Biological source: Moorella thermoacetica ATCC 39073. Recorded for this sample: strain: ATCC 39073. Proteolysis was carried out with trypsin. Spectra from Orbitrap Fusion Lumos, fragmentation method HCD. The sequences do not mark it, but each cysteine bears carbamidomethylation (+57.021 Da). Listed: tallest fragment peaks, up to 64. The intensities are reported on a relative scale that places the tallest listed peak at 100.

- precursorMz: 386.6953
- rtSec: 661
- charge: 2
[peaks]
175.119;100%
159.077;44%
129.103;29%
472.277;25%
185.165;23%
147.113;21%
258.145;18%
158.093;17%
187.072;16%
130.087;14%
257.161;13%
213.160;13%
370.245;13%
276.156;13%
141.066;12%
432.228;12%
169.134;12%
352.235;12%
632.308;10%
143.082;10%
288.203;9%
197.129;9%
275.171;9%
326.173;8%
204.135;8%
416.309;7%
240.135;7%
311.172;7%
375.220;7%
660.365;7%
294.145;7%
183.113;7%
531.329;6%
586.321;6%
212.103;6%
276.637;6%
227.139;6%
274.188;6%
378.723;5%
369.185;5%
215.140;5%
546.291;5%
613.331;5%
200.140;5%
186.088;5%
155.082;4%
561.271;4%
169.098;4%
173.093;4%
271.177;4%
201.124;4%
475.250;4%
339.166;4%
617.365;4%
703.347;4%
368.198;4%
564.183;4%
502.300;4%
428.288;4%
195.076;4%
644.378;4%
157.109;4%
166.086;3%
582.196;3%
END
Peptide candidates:
- DANPVEK 0.99
Chemical formula: C32H53N9O13
Theoretical neutral mass: 771.3763 Da
Precursor error: -0.3 ppm
Explained intensity: 31%
Cleavages seen: 5 of 6
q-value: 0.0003
Residues whose order the peaks leave open: D1-A2
Peak assignments: 147.11 y1 +K, 276.16 y2 +E, 375.22 y3 +V, 472.28 y4 +P, 586.32 y5 +N, 187.07 b2 +DA, 129.10 y1-H2O, 130.09 y1-NH3, 258.15 y2-H2O, 159.08 a2, 311.17 int NPV, 326.17 int PVE
Likely also present: AAAEGPMK, 2+, precursor 387.69. Ions: 143.08 b2, 432.23 y4, 561.27 y5, 632.31 y6, 703.35 y7